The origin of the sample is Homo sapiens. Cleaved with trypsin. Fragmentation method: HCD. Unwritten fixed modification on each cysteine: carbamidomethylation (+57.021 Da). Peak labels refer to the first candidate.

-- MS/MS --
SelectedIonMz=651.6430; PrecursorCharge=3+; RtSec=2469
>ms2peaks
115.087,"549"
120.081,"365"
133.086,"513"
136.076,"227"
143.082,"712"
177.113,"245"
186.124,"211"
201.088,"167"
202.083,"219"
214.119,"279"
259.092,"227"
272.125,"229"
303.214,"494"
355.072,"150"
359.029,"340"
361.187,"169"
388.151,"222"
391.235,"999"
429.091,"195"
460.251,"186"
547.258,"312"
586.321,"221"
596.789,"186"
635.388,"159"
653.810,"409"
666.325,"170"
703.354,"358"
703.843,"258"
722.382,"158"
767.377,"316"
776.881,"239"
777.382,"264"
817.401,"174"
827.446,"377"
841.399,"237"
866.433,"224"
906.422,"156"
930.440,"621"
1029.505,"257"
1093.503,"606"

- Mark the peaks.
  143.08 b2
930.44 y7
1093.50 y8
115.09 a2
303.21 y2
653.81 y10²⁺
120.08 imm(F)
703.35 y11²⁺
767.38 y6
547.26 y8²⁺
214.12 int(VN)
777.38 y12²⁺ 13C
1029.51 y8-CH4SO
776.88 y12²⁺
841.40 y13²⁺
272.13 b3
136.08 imm(Y)
259.09 int(EE)
186.12 int(VN-CO)
596.79 y9²⁺
666.33 y5
361.19 int(FVN)
201.09 int(AE)

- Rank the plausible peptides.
  AAEEFVNVYYTTM[Oxidation]DKR (99%)

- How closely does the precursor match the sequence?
  The calculated m/z comes out at 651.6401, for an error of +4.4 ppm.

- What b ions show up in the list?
  b2 and b3.